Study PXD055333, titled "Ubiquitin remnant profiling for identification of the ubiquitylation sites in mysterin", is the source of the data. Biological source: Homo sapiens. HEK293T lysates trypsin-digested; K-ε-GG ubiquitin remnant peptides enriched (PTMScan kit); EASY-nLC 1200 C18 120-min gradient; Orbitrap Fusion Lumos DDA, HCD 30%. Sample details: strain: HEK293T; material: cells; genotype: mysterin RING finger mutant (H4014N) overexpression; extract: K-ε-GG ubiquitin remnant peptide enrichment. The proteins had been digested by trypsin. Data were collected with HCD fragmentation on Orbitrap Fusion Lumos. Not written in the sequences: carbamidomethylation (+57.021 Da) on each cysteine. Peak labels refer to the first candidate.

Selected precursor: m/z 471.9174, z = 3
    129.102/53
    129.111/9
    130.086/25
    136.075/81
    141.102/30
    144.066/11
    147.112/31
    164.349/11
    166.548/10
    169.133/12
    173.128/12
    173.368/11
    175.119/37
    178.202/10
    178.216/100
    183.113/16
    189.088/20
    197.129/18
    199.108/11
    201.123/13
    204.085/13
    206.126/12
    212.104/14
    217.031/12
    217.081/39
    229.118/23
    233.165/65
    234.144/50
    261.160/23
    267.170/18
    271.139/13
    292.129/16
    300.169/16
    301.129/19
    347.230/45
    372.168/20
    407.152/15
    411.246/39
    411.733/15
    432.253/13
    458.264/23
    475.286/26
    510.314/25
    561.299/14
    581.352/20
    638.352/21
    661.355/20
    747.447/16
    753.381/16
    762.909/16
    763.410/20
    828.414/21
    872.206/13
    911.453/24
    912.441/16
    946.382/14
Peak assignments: 129.10 y1-H2O, 130.09 y1-NH3, 136.08 immonium Y, 147.11 y1, 233.17 a2, 234.14 y2, 261.16 b2, 347.23 y3, 458.26 y4-NH3, 475.29 y4, 638.35 y5, 661.36 b5, 753.38 y6, 911.45 y8
Hits: {"FIK[+114.0429]GTDYQLSK": "99%"}
Mods: a diglycine remnant of ubiquitin on K3
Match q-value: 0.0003
Protein's organism: Homo sapiens